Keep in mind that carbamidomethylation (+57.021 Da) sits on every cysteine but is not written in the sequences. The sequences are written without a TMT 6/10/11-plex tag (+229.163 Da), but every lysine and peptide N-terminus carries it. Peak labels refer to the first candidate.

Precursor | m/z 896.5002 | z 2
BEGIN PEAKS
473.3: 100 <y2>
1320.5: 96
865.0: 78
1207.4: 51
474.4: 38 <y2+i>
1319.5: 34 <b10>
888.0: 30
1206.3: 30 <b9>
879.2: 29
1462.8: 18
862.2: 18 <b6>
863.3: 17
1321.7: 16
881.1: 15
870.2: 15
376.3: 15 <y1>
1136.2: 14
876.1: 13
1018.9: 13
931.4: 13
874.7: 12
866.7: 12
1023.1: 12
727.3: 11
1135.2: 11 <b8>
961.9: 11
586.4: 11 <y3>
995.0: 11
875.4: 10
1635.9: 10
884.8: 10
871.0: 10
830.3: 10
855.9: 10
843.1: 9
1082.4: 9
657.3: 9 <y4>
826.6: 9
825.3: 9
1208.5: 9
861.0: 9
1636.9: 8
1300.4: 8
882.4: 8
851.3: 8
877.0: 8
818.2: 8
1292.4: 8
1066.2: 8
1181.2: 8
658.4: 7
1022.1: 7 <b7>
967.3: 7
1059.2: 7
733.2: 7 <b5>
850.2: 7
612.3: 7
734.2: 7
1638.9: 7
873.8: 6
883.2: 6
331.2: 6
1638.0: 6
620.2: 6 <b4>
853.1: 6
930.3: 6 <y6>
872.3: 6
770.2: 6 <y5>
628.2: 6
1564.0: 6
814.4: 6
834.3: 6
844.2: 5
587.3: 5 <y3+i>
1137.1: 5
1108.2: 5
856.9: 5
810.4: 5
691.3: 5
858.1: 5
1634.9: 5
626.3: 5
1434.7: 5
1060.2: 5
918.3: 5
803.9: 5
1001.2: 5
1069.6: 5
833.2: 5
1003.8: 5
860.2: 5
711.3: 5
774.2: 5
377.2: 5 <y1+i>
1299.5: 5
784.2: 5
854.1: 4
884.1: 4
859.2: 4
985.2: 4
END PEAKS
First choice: ESSSLECIAIPK
Assignment confidence: 99%
Lower-ranked matches: nothing close
PTMs: only the fixed ones; Molecular formula: C72[13C]8H136N16[15N]2O25S; Explained intensity: 25%; Bonds covered: 8 of 11; Organism: Homo sapiens; Neutral mass: 1790.986 Da; Residues whose order the peaks leave open: E1-S4

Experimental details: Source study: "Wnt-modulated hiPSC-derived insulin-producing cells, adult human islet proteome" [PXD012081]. The sample was prepared from Homo sapiens. Recorded for this sample: run type: fraction series; material: hiPSC-derived pancreatic endocrine cells and adult pancreatic islets (mixed in TMT pool); extract: basic pH reversed-phase peptide fraction. The proteins were cleaved with trypsin. Acquired on Orbitrap Fusion with CID. Low-resolution MS/MS; allow 0.5 m/z on fragment masses.